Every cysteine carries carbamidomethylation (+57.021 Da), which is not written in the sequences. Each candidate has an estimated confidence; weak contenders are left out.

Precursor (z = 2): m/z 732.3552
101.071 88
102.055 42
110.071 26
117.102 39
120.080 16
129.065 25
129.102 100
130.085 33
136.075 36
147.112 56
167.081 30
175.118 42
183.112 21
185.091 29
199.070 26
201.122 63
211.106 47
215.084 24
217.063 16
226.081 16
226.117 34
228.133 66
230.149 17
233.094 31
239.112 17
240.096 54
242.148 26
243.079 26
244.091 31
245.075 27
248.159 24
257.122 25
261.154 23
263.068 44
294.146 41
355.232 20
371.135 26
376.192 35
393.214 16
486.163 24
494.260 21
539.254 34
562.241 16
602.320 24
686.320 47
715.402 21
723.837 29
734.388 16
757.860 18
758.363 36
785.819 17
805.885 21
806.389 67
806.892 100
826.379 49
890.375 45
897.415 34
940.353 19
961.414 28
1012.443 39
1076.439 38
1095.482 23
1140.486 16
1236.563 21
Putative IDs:
- VQQQEDELTVM[Oxidation]K	90%
Mods: oxidation on M11
Chemical formula: C60H102N16O24S
Monoisotopic mass: 1462.6974 Da
Precursor error: -1.0 ppm
Share of listed intensity explained: 28%
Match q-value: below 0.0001
Protein: Echinoderm microtubule-associated protein-like 4 (LOC115597163, A0A671XXX1)
Location: 38-49
Taxon: Sparus aurata
Fragment ions: y1-H2O = 129.102, immonium Q = 101.071, b2 = 228.133, y1 = 147.112, b2-NH3 = 211.106, immonium E = 102.055, y2 = 294.146, y3-NH3 = 376.192, y1-NH3 = 130.085, precursor-NH3 2+ = 723.837, y4 = 494.260, y10 = 1236.563, y2-CH4SO = 230.149, y3 = 393.214
Further peaks fit a co-eluting peptide: EMQDAGM[Oxidation]FYSNR/2 at m/z 732.80, with y1 = 175.118, y4 = 539.254, y5 = 686.320, y7 = 890.375, y8 = 961.414, y9 = 1076.439

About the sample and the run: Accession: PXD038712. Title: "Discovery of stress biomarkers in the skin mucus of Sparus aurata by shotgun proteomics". The sample under study is from Sparus aurata. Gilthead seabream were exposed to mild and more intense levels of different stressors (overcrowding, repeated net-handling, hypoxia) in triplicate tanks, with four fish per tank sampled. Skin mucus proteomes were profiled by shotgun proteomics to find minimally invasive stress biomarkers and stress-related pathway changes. The peptides result from digestion with trypsin. The instrument was Q Exactive.